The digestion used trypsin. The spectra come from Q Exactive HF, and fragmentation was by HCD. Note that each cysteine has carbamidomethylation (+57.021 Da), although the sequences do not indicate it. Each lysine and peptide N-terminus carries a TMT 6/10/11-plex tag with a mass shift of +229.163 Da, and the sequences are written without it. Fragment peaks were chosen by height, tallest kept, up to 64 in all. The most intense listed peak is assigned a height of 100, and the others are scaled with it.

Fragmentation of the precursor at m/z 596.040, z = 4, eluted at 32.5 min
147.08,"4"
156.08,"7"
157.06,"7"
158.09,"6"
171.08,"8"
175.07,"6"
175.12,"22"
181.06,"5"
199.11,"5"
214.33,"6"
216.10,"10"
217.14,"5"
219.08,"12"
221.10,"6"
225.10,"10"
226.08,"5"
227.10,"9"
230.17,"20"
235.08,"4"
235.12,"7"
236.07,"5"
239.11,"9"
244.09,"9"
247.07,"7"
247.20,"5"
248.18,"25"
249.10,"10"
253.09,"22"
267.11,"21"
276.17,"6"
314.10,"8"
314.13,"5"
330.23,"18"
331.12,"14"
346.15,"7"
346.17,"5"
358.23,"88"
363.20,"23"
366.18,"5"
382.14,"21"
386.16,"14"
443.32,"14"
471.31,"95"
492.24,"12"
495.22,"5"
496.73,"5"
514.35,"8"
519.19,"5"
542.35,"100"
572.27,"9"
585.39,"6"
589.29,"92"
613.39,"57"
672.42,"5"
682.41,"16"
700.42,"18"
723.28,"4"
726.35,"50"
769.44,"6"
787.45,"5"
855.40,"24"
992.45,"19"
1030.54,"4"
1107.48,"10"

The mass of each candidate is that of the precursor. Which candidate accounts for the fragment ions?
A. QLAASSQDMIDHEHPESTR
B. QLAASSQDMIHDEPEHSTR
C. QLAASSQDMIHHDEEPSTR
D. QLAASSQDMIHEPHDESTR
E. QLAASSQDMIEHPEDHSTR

Choice A, QLAASSQDMIDHEHPESTR.

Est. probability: 99%
Peak labels:
ion	m/z
y1	175.12
y2	276.17
y3	363.20
y4	492.24
y5	589.29
y6	726.35
y7	855.40
y8	992.45
y8 2+	496.73
y9	1107.48
b1	358.23
b2	471.31
b3	542.35
b4	613.39
b5	700.42
b6	787.45
b8	1030.54
y1-NH3	158.09
y3-NH3	346.17
y5-NH3	572.27
b5-H2O	682.41
b6-H2O	769.44
a1	330.23
a2	443.32
a3	514.35
a4	585.39
a5	672.42
internal SS-CO	147.08
internal SS-H2O	157.06
internal SS	175.07
internal PE-CO	199.11
internal SQ	216.10
internal DM-CO	219.08
internal DH-CO	225.10
internal PE	227.10
internal HP	235.12
internal HE-CO	239.11
internal QD	244.09
internal DM	247.07
internal HE-H2O	249.10
internal DH	253.09
internal HE	267.11
internal PES	314.13
internal SQD	331.12
internal IDH	366.18
internal DHE	382.14
internal IDHE	495.22
internal DHEH	519.19
whole tag	230.17